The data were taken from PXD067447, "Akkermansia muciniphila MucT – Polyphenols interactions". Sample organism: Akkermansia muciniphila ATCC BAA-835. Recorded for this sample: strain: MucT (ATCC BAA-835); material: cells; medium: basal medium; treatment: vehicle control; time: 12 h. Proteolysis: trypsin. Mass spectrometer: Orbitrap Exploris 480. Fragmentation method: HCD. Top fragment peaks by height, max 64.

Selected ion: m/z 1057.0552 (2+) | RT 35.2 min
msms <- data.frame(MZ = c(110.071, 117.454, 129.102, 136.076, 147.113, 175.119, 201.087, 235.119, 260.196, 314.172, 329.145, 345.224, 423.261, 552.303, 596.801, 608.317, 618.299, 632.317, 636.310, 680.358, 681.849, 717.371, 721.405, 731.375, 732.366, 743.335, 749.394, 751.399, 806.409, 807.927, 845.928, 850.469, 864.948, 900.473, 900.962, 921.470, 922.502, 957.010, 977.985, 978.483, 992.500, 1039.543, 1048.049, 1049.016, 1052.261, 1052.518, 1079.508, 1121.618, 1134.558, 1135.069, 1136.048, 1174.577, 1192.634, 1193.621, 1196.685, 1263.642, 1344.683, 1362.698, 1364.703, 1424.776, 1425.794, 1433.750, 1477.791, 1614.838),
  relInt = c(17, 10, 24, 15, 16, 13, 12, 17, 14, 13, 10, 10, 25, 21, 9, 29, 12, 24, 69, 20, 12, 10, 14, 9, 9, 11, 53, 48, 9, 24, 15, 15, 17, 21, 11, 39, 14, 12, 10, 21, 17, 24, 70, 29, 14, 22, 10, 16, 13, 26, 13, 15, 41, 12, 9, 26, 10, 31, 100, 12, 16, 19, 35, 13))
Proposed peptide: EAIANHIGDASIAVAQEYIK
Reliability: near certain, 99%
Modifications: none
Molecular formula: C93H149N25O31
Share of listed intensity explained: 69%
Bonds covered: 17 of 19
From protein: Type II and III secretion system protein (Amuc_1098, B2UR39)
Residues: 112-131
Order taken from the database: E1-A2, D9-A10
Annotated peaks:
110.07	immonium H
129.10	y1-H2O
136.08	immonium Y
147.11	y1
201.09	b2
260.20	y2
314.17	b3
329.15	internal AQE
423.26	y3
552.30	y4
596.80	b12²⁺
608.32	a6
618.30	b6-H2O
632.32	b13²⁺
636.31	b6
680.36	y5
681.85	b14²⁺
717.37	b15²⁺
731.38	b7-H2O
732.37	b7-NH3
749.39	b7
751.40	y6
806.41	b8
807.93	y15²⁺
845.93	b17²⁺
850.47	y7
864.95	y16²⁺
900.47	y17²⁺
957.01	y18²⁺
1048.05	precursor-H2O²⁺
1079.51	b11
1121.62	y10
1174.58	b12-H2O
1263.64	b13
1344.68	b14-H2O
1362.70	b14
1364.70	y13
1433.75	b15
1477.79	y14
1614.84	y15